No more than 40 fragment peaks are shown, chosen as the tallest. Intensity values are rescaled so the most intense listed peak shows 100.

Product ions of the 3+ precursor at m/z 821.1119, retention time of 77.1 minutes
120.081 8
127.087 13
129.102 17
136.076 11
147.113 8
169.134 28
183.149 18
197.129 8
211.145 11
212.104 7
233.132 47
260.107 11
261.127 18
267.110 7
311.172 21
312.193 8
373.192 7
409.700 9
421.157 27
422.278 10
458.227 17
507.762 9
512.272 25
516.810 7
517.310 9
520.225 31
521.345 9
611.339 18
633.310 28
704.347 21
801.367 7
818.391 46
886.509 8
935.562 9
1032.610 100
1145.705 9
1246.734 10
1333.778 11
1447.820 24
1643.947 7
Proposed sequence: M(+15.99)IC(+57.02)VIANPVNSTIPITAEVFKK [99%]
Modifications: oxidation on M1 and carbamidomethylation on C3 | Elemental formula: C110H185N27O32S2 | Calculated mass: 2460.3120 Da | Mass error: +0.7 ppm | Share of listed intensity explained: 84% | Backbone bonds with an ion: 15 of 21 | Source protein: Malate dehydrogenase, mitochondrial (MDH2, P40926) | Organism: Homo sapiens | Residues the ladder does not order: M1-I2, P8-V9, I15-E18, F20-K21
Fragment ions:
120.081	imm(F)
129.102	y1-H2O
147.113	y1
183.149	int. IP-CO
197.129	b2-CH4SO
211.145	int. IP
212.104	int. NP
233.132	a2
260.107	int. C(+57.02)V
261.127	b2
311.172	int. NPV
312.193	int. TIP
373.192	int. IC(+57.02)V
421.157	b3
422.278	y3
512.272	int. PITAE
516.810	y9²⁺
520.225	b4
521.345	y4
611.339	int. PITAEV
633.310	b5
704.347	b6
801.367	b7-NH3
818.391	b7
935.562	y8
1032.610	y9
1145.705	y10
1246.734	y11
1333.778	y12
1447.820	y13
1643.947	y15

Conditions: Derived from Homo sapiens. The sample: clinical group: histologically normal; time: adult; material: natural killer cells; extract: SDS-PAGE gel protein fractionation; method: gel fractionation, LTQ Orbitrap Elite; fraction: 20. Spectra were acquired by HCD fragmentation.